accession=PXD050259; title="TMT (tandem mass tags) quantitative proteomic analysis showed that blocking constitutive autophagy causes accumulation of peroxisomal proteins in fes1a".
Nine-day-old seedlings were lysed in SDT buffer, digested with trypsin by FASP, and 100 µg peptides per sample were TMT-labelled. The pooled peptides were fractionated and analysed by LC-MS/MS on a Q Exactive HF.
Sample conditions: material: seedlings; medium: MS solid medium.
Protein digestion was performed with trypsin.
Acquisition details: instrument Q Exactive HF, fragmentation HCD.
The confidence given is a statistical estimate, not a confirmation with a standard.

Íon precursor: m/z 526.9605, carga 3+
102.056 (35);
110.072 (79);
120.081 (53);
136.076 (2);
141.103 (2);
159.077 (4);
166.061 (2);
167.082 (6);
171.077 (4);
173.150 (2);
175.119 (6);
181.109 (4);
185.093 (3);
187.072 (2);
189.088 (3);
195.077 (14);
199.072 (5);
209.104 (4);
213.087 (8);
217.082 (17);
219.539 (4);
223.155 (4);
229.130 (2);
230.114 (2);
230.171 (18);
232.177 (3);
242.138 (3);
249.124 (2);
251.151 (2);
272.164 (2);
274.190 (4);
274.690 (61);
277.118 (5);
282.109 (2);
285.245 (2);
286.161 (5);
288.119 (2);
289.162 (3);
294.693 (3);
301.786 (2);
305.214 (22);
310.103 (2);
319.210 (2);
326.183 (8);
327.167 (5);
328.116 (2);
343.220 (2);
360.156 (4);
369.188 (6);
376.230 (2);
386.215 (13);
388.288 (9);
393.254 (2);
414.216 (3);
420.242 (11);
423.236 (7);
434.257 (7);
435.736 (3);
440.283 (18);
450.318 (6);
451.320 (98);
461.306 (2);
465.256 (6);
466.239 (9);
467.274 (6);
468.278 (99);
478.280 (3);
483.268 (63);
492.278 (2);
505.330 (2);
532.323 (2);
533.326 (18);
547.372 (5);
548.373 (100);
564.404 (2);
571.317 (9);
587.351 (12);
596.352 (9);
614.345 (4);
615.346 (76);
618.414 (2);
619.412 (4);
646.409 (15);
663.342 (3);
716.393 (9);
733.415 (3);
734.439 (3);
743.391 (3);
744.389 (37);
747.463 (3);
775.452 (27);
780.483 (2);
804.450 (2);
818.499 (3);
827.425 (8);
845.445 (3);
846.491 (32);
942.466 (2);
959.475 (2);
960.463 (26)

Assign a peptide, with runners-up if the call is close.
[TMTpro]-YFETDAPK[TMTpro]
Posterior probability: 99%
Alternative assignments: none found

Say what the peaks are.
451.320 y1, 548.373 y2, 274.690 y2^2+, 619.412 y3, 734.439 y4, 468.278 b1, 615.346 b2, 744.389 b3, 845.445 b4, 960.463 b5, 827.425 b4-H2O, 440.283 a1, 587.351 a2, 716.393 a3, 159.077 int. DA-CO, 187.072 int. DA, 189.088 int. TD-CO, 199.072 int. TD-H2O, 217.082 int. TD, 249.124 int. FE-CO, 277.118 int. FE, 288.119 int. TDA, 102.056 imm(E), 120.081 imm(F), 136.076 imm(Y), 305.214 whole tag
Likely interfering peptide: [TMTpro]-DLLEAHIPPGGR [z=3] - 175.119 y1, 289.162 y3, 386.215 y4, 483.268 y5, 533.326 b2, 596.352 y6, 646.409 b3, 733.415 y7, 775.452 b4, 804.450 y8, 846.491 b5